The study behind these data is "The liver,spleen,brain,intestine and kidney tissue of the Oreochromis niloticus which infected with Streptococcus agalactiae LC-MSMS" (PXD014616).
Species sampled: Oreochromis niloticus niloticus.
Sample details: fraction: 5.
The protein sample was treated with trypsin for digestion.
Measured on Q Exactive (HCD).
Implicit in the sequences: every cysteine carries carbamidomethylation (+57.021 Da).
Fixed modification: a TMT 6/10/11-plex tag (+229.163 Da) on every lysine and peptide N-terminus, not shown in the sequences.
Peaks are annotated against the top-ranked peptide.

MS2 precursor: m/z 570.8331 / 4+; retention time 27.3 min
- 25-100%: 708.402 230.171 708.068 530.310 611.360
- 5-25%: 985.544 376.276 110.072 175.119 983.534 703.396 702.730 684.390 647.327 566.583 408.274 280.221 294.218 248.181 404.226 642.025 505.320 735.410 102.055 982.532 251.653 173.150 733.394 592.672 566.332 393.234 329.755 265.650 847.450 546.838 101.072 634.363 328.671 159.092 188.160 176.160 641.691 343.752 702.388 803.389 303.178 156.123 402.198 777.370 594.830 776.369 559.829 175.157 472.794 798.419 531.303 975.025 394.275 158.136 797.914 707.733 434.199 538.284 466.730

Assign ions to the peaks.
ion	m/z
y1 +K	376.276
y2 +E	505.320
y3 +E	634.363
y4 +T	735.410
y5++ +K	546.838
y6++ +E	611.360
y8++ +ED	733.394
y9++ +E	797.914
y10++ +V	847.450
b1++ +K	294.218
b2++ +V	343.752
b3++ +E	408.274
b4++ +E	472.794
b5++ +D	530.310
b6++ +E	594.830
b9+++ +KTE	592.672
prec-H2O++++	566.332
prec-NH3++++	566.583
immonium E	102.055
tag ion	230.171
y9++ iso1	798.419

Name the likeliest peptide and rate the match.
KVEEDEKTEEK - secure

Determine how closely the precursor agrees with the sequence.
The calculated m/z equals 570.8331; accordingly, the error equals 0.0 ppm.

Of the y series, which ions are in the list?
y1, y2, y3, y4, y5, y6, y8, y9 and y10.

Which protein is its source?
Scaffold attachment factor B (SAFB, I3J205), residues 318 to 328.